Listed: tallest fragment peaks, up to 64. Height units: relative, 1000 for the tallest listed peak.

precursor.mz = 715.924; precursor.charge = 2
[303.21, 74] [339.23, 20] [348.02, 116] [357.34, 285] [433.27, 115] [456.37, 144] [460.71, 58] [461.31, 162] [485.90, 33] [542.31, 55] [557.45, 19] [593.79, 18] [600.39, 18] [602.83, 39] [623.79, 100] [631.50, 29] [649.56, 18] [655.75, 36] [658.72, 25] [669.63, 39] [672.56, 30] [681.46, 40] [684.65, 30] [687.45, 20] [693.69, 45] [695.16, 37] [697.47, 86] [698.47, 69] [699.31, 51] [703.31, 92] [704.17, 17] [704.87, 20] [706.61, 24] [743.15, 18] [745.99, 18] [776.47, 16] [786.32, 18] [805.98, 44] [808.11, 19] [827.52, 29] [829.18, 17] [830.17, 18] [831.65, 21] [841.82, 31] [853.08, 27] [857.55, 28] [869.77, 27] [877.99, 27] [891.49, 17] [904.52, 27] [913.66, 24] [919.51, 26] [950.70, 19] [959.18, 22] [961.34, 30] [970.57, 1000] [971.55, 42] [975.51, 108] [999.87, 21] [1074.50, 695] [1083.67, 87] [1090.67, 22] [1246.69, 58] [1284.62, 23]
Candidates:
* AIYIPFAQAVPLK	firm
Modified residues: none
Bonds covered: 8 of 12
Annotation: 357.34: y3, 456.37: y4, 970.57: y9, 485.90: y9++, 1083.67: y10, 542.31: y10++, 1246.69: y11, 623.79: y11++, 348.02: b3, 461.31: b4, 776.47: b7, 904.52: b8, 975.51: b9, 1074.50: b10, 1284.62: b12, 339.23: y3-H2O, 433.27: a4, 971.55: y9 isotope

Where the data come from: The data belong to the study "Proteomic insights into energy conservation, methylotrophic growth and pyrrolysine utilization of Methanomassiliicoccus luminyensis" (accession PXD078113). Organism: Methanomassiliicoccus luminyensis B10. Sample details: strain: B10 (DSM 25720); material: cell pellet; medium: Mpt1 medium with 16.7 mM trimethylamine; setting: anoxic batch culture, H2/CO2 80:20, 37 °C, dark; time: early exponential growth phase; extract: whole-cell protein, SDS-PAGE in-gel digest. The protease used was trypsin. MS2 spectra: CID, acquired on LTQ Orbitrap. MS2 resolution: low (0.5 m/z tolerance).